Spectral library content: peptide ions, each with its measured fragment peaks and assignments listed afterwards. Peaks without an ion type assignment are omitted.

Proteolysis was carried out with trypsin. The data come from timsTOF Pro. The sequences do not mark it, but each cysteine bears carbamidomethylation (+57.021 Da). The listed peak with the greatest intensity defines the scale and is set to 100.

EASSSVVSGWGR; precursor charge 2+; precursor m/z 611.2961
270.104	4	b3-H2O
357.136	7	b4-H2O
444.170	3	b5-H2O
475.240	26	y4
538.267	3	y11-NH3^2+
543.245	8	b6-H2O
561.247	3	b6
562.272	58	y5
643.330	6	y6-H2O
644.310	4	y6-NH3
661.341	100	y6
760.406	48	y7
829.429	4	y8-H2O
847.441	32	y8
934.468	24	y9
1021.502	17	y10
1092.554	3	y11
Probability: 0.99

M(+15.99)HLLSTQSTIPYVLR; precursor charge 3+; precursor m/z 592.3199
261.123	5	PY internal
360.191	5	PYV internal
380.174	4	b3-H2O
387.274	3	y3
398.181	23	b3
405.201	2	b7-H2O^2+
414.202	3	b7^2+
448.717	4	b8-H2O^2+
483.272	2	a4
511.270	14	b4
550.330	17	y4
580.290	12	b5-H2O
598.304	4	b5
647.386	100	y5
681.329	6	b6-H2O
699.354	4	b6
760.470	8	y6
809.389	3	b7-H2O
827.414	10	b7
861.518	3	y7
896.425	9	b8-H2O
914.444	4	b8
948.541	12	y8
997.481	8	b9-H2O
Probability: 0.99

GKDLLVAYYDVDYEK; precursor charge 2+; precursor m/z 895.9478
301.149	8	b3
414.235	7	b4
439.214	2	y3
470.295	3	KDLL internal
499.322	9	a5
527.318	28	b5
554.246	5	y4
598.394	5	a6
608.380	3	b6-H2O
626.387	18	b6
653.310	4	y5
697.424	9	b7
768.344	4	y6
860.490	2	b8
886.943	3	precursor-H2O^2+
931.402	3	y7
1023.546	2	b9
1094.471	11	y8
1165.505	24	y9
1237.629	1	b11
1264.559	6	y10
1377.655	6	y11
1790.881	100	precursor
Probability: 0.99